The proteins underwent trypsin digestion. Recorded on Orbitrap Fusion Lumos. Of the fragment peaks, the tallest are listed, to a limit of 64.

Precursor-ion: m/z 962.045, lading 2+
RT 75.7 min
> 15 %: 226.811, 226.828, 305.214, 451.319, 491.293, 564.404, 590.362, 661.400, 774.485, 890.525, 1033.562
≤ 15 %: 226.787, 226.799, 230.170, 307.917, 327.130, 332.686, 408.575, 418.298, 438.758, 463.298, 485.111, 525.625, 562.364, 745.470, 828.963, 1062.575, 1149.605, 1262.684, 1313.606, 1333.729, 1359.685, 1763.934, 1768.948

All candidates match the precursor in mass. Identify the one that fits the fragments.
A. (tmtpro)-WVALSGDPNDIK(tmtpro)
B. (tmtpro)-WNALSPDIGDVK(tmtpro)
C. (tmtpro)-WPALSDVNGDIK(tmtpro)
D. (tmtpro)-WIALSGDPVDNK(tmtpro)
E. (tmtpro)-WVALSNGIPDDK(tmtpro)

(tmtpro)-WVALSGDPNDIK(tmtpro) (A). Matches (b and y ions) = 13 for A, 2 for B, 4 for C, 2 for D and 9 for E.

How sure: confident, 99%
Peak identities: cleaved tag (305.214) | int DPN (327.130) | y1+ (451.319) | a1+ (463.298) | b1+ (491.293) | a2+ (562.364) | y2+ (564.404) | b2+ (590.362) | b3+ (661.400) | b4+ (774.485) | y5+ (890.525) | b7+ (1033.562) | y7+ (1062.575) | y8+ (1149.605) | y9+ (1262.684) | y10+ (1333.729) | b10+ (1359.685)